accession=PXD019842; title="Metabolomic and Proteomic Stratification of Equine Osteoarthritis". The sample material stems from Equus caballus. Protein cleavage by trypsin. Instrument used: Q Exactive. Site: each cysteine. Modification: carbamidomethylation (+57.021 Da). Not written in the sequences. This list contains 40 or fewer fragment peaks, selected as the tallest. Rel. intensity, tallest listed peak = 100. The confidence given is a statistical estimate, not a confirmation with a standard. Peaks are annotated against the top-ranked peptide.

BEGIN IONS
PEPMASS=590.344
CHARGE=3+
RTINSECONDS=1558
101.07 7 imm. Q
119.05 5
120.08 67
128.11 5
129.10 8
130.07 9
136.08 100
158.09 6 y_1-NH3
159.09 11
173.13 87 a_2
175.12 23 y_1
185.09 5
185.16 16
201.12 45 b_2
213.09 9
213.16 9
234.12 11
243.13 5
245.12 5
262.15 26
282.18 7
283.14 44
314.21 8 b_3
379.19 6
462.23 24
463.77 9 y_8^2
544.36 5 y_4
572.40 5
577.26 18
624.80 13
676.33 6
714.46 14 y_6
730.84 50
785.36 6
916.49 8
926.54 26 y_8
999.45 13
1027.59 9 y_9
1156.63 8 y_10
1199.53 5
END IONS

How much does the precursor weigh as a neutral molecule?
Subtract 1.00728 from the m/z and multiply the result by 3: 1768.010 Da.

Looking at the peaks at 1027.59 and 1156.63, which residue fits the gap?
The distance between the peaks is 129.04, which fits the residue mass of glutamate (E), 129.04.

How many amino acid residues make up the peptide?
It contains 16 residues.

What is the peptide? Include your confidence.
TVIVSIETPDGIQIKR [99%]

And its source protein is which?
Complement C3 (C3, A0A9L0RG95), residues 235 to 250.

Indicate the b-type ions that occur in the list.
b2 and b3.

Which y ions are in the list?
y1, y4, y6, y8, y9 and y10.

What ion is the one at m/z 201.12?
The signal at m/z 201.12 corresponds to b_2, namely the first 2 residues (TV), charge 1+.